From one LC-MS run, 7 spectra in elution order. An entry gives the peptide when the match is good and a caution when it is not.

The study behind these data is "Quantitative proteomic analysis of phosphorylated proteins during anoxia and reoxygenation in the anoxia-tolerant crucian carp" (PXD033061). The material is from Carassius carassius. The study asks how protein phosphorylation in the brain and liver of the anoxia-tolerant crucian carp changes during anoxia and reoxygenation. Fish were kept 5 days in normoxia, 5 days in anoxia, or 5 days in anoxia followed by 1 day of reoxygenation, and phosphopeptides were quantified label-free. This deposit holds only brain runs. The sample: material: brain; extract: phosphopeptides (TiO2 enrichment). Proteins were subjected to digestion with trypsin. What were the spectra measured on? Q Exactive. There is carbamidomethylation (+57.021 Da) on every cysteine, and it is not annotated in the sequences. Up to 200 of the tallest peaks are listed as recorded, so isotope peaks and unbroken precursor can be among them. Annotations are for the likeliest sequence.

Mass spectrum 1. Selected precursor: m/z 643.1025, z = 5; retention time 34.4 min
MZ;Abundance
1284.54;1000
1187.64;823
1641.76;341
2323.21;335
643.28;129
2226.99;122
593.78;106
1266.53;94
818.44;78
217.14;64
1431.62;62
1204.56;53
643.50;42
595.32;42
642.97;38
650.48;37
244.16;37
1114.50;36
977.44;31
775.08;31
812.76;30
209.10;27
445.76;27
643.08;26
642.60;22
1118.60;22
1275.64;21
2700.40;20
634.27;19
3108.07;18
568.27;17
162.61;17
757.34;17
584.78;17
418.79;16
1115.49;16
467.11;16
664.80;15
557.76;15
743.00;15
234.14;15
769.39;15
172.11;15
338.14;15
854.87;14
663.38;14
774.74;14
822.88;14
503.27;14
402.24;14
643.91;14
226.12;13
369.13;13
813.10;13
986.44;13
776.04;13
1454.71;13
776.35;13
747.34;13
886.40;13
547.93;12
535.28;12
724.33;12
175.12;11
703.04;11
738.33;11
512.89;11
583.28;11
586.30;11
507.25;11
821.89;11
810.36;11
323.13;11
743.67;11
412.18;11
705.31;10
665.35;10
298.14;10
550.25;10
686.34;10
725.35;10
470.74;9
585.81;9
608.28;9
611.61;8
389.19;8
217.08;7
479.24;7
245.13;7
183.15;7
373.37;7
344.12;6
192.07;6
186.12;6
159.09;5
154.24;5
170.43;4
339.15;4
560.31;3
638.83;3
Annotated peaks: y2 = 234.14, y6++ = 389.19, y8 = 977.44, y9 = 1114.50, y9++ = 557.76, y11 = 1431.62, y13 = 1641.76, y13+++ = 547.93, y18 = 2226.99, y18+++ = 743.00, y19+++ = 776.04, b2 = 209.10, b3 = 338.14, b8 = 886.40, b12++ = 664.80, b6-H2O = 724.33, immonium W = 159.09, b3 isotope = 339.15
Peptide call: AHEKEFGSVNNDNKPIWMHAEEREESK
Probability: 0.90
Close rivals: -

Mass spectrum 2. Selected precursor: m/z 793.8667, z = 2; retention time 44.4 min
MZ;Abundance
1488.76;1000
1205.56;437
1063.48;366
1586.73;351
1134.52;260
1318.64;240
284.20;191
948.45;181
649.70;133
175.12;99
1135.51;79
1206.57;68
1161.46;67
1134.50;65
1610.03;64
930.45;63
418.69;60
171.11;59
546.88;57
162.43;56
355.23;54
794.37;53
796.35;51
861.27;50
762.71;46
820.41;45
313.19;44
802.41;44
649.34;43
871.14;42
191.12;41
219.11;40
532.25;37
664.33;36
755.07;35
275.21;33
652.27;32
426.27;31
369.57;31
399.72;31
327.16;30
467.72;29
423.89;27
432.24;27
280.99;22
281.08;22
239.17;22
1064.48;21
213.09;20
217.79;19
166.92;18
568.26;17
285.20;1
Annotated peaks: y1 = 175.12, y6 = 649.34, y10 = 1161.46, y12++ = 652.27, b2 = 171.11, b3 = 284.20, b4 = 355.23, b5 = 426.27, y9-H3PO4 = 948.45, y10-H3PO4 = 1063.48, y10-H3PO4++ = 532.25, y11-H3PO4 = 1134.52, y12-H3PO4 = 1205.56, y13-H3PO4 = 1318.64, prec = 1586.73, y10-H3PO4 isotope = 1064.48, y12-H3PO4 isotope = 1206.57
Peptide call: GILAADES(+79.97)TGSMAKR
Probability: 0.55
Close rivals: GILAADEST(+79.97)GSMAKR (0.35); GILAADESTGS(+79.97)MAKR (0.05)

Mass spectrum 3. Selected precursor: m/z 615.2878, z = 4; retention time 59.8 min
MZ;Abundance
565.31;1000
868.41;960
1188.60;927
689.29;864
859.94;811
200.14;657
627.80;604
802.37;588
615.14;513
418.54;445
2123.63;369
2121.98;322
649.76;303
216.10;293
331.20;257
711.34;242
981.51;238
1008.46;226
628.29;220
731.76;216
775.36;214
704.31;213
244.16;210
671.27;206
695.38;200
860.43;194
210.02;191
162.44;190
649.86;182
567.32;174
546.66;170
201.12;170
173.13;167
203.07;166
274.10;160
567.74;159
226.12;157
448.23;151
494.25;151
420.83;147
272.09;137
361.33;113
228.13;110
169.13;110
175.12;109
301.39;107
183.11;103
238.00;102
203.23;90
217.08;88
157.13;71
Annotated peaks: y2 = 244.16, y3 = 331.20, y5 = 565.31, y8 = 868.41, y12++ = 627.80, b2 = 203.07, b6 = 689.29, b7 = 802.37, y4-NH3++ = 226.12, b6-H2O = 671.27, internal SGE = 274.10
Peptide call: DSNRESISDSLSGELSTDPHSPK
Probability: 0.90
Close rivals: -

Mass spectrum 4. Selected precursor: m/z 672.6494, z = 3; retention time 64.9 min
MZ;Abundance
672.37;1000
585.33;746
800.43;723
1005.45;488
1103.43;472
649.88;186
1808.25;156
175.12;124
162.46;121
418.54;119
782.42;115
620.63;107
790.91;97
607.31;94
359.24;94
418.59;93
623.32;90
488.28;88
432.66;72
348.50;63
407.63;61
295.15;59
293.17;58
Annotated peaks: y1 = 175.12, y3 = 359.24, y4 = 488.28, y5 = 585.33, y5++ = 293.17, y7 = 800.43, b5 = 607.31, b9 = 1103.43, y7-H2O = 782.42, b5-H2O++ = 295.15, b9-H3PO4 = 1005.45
Peptide call: KVYSES(+79.97)AEELQSPEALR
Probability: 0.80
Close rivals: KVYS(+79.97)ESAEELQSPEALR (0.05)

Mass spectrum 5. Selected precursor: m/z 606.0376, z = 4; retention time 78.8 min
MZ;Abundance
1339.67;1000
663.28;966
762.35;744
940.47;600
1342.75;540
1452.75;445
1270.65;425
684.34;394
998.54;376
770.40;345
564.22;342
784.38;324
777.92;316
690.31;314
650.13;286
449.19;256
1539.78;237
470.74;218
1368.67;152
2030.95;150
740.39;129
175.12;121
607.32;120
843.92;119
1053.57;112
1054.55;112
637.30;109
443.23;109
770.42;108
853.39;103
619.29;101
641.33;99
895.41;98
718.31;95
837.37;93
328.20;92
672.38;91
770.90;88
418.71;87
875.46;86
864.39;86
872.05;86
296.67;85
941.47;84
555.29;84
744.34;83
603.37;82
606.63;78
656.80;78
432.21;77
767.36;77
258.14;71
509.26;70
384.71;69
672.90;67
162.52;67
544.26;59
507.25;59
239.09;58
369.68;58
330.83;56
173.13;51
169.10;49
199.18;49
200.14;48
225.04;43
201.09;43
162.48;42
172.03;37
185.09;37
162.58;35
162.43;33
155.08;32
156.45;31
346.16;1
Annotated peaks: y1 = 175.12, y5++ = 328.20, y6 = 770.42, y7++ = 443.23, y8 = 998.54, y11 = 1270.65, b6 = 637.30, b7 = 784.38, y9-NH3++ = 555.29, y12-H3PO4 = 1339.67, y13-H3PO4 = 1452.75, y14-H3PO4 = 1539.78, y14-H3PO4++ = 770.40, y15-H3PO4++ = 843.92, b6-H2O = 619.29, b7-NH3 = 767.36, b8-H2O = 853.39, a2 = 200.14, y14-H3PO4++ isotope = 770.90
Peptide call: NLHQSGFSLS(+79.97)GSQIDDNIPRR
Probability: 0.75
Close rivals: NLHQSGFSLSGS(+79.97)QIDDNIPRR (0.15); NLHQSGFS(+79.97)LSGSQIDDNIPRR (0.10)

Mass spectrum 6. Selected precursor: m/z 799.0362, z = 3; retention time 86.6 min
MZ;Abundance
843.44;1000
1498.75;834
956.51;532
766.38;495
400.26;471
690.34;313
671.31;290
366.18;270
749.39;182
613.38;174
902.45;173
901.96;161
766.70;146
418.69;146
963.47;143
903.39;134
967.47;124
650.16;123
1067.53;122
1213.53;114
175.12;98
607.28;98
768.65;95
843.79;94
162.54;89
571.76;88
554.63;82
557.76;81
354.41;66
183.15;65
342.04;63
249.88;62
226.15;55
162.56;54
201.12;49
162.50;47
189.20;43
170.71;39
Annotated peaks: y1 = 175.12, y3 = 400.26, y5 = 613.38, y7 = 843.44, y8 = 956.51, b3 = 366.18, b8 = 903.39, y9-NH3 = 1067.53, y17-H3PO4++ = 901.96, b11-H3PO4++ = 571.76, b12-H3PO4 = 1213.53, b12-H3PO4++ = 607.28, b13-H3PO4++ = 671.31, a2 = 201.12, prec-H3PO4+++ = 766.38, internal PK = 226.15
Peptide call: DLHESSFSLS(+79.97)GAQIDDNVPKR
Probability: 0.70
Close rivals: DLHESSFS(+79.97)LSGAQIDDNVPKR (0.10); DLHES(+79.97)SFSLSGAQIDDNVPKR (0.10); DLHESS(+79.97)FSLSGAQIDDNVPKR (0.10)

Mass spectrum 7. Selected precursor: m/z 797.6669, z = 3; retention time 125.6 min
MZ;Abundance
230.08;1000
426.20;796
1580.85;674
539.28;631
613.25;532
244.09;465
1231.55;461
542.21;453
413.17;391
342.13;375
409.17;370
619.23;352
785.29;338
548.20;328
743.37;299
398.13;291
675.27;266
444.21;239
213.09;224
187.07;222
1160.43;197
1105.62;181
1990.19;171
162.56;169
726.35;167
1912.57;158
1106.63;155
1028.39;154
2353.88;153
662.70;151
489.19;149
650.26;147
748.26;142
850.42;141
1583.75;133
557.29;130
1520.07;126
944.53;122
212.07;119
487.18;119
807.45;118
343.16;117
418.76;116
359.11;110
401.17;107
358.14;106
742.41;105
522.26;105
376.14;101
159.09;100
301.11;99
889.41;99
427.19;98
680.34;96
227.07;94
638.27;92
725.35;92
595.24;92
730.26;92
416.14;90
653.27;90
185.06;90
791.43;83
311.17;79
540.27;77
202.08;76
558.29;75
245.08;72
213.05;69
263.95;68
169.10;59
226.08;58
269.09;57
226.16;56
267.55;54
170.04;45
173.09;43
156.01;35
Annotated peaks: y4 = 376.14, y6 = 548.20, y7 = 619.23, y8 = 748.26, y12 = 1160.43, b2 = 230.08, b3 = 343.16, b4 = 444.21, b5 = 557.29, b6 = 743.37, b11 = 1231.55, y2-H2O = 244.09, y2-NH3 = 245.08, y3-H2O = 301.11, y4-H2O = 358.14, y4-NH3 = 359.11, y8-H2O = 730.26, b2-H2O = 212.07, b2-NH3 = 213.05, b4-H2O = 426.20, b5-H2O = 539.28, b5-NH3 = 540.27, b6-H2O = 725.35, b6-NH3 = 726.35, a2 = 202.08, internal AP = 169.10, internal GE = 187.07, internal PD = 213.09, internal PDE = 342.13, internal EAEA = 401.17, internal APDE = 413.17, internal PDEAE = 542.21, immonium W = 159.09, b5 isotope = 558.29
Peptide call: DNLTLWTSDNAPDEAEAGDGGEN
Probability: 0.90
Close rivals: -